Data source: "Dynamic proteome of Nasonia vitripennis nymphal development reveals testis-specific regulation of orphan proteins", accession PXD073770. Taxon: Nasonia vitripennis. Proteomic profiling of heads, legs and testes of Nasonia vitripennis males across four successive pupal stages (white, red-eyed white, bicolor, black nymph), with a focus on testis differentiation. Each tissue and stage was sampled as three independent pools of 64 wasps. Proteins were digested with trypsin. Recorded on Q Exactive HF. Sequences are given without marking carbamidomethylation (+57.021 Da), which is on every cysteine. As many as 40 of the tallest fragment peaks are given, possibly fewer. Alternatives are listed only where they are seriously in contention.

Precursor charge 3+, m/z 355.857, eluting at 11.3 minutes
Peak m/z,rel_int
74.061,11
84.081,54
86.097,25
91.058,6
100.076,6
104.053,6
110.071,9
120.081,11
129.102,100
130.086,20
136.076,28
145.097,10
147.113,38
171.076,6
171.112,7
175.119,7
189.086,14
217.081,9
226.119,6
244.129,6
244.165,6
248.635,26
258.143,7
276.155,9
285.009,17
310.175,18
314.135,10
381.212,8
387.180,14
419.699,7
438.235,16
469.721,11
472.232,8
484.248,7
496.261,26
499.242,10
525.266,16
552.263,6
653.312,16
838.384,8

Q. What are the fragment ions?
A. 129.102 y1-H2O; 84.081 Imm-K-NH3; 147.113 y1; 136.076 Imm-Y; 130.086 y1-NH3; 310.175 y2; 525.266 y5; 438.235 y4; 74.061 y1^2; 314.135 int(PTD); 838.384 y8; 381.212 y3; 419.699 y8^2

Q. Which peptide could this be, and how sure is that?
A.
1) VKPTDSGAYK, probability 99%

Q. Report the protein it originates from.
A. Obscurin (A0A7M7QAM3), residues 3848 to 3857 (not unique: other genes encoding it, 8).

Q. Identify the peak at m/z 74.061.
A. m/z: 74.061 | Ion: y1^2 | Description: the last residue (K), charge 2+